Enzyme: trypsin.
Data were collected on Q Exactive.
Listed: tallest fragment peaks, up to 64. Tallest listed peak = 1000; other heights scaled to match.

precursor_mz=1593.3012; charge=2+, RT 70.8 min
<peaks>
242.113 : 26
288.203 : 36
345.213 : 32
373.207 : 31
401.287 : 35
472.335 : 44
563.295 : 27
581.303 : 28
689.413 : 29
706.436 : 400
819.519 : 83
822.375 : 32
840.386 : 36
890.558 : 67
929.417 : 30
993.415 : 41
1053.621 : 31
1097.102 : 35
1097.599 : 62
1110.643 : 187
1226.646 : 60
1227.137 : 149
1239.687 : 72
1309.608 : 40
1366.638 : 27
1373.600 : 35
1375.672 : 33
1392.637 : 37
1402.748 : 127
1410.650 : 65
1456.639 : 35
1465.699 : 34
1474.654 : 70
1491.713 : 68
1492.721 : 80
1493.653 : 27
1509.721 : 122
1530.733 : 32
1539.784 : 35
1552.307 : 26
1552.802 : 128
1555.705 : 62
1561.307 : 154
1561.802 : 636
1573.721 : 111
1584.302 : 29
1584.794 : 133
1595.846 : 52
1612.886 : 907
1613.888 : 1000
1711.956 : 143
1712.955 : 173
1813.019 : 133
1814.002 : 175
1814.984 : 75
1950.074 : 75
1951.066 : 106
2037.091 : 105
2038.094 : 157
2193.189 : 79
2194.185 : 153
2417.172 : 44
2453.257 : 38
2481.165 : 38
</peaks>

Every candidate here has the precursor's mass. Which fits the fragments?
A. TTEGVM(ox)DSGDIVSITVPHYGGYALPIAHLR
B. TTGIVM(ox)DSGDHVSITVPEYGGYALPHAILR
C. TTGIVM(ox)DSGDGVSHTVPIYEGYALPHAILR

C, i.e. TTGIVM(ox)DSGDGVSHTVPIYEGYALPHAILR.

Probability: 0.99
Peak assignments: 242.113 b3-H2O; 288.203 y2; 345.213 a4; 373.207 b4; 401.287 y3; 689.413 y6-NH3; 706.436 y6; 819.519 y7; 890.558 y8; 929.417 b10-CH4SO; 993.415 b10; 1053.621 y9; 1097.102 y20++; 1097.599 y20++ M+1; 1110.643 y10; 1226.646 y23++; 1227.137 y23++ M+1; 1239.687 y11; 1309.608 b14-CH4SO; 1373.600 b14; 1402.748 y12; 1410.650 b15-CH4SO; 1456.639 b15-H2O; 1474.654 b15; 1509.721 b16-CH4SO; 1555.705 b16-H2O; 1561.307 parent-CH4SO++; 1573.721 b16; 1584.302 parent-H2O++; 1584.794 parent-NH3++; 1595.846 y14-NH3; 1612.886 y14; 1613.888 y14 M+1; 1711.956 y15; 1712.955 y15 M+1; 1950.074 y17; 1951.066 y17 M+1; 2037.091 y18; 2038.094 y18 M+1; 2193.189 y20; 2194.185 y20 M+1